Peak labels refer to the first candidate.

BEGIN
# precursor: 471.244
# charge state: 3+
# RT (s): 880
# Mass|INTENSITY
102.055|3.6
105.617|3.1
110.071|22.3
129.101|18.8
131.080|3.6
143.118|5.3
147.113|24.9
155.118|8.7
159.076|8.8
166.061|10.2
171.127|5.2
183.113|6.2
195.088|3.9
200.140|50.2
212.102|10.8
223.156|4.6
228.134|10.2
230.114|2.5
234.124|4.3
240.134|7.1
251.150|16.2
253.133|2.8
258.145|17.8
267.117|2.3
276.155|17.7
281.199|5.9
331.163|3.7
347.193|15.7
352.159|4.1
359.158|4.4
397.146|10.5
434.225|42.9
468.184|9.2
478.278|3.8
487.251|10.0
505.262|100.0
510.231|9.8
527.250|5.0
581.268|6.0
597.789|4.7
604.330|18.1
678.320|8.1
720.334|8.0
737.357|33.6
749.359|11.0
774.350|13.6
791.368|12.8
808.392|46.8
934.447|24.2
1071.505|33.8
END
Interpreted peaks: 102.055 [imm E], 110.071 [imm H], 129.101 [y1-H2O], 131.080 [internal-AS-CO], 147.113 [y1], 159.076 [internal-AS], 195.088 [internal-HG], 200.140 [a2], 212.102 [internal-ASA-H2O], 223.156 [internal-IH-CO], 228.134 [b2], 230.114 [internal-ASA], 251.150 [internal-IH], 253.133 [y5²⁺], 258.145 [y2-H2O], 276.155 [y2], 347.193 [y3], 359.158 [internal-ASAE], 397.146 [internal-HGSD], 434.225 [y4], 478.278 [b4], 487.251 [y5-H2O], 505.262 [y5], 527.250 [y11-H2O²⁺], 604.330 [y6], 720.334 [b7-NH3], 737.357 [b7], 791.368 [b8-NH3], 808.392 [b8], 934.447 [y10], 1071.505 [y11]
Possible sequences:
#1 NIIHGSDAVASAEK (0.75)
#2 NLIHGSDAVASAEK (0.20)
Neutral mass: 1410.710 Da

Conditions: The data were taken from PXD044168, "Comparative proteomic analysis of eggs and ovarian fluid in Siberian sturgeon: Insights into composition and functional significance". The sample under study is from Acipenser baerii. Comparative proteomic study of eggs and ovarian fluid collected from the same five hormonally stimulated Siberian sturgeon females in the spawning season. The aim was to characterise the protein composition of both materials and identify differentially abundant proteins and their functions. Egg proteins extracted in urea/CHAPS lysis buffer; FASP digestion with TCEP/MMTS and trypsin; Evosep One 88 min gradient on C18 AQ column; Orbitrap Exploris 480 data-dependent acquisition, top 40, HCD NCE 30%. Digestion protease: trypsin. Data acquired on Orbitrap Exploris 480.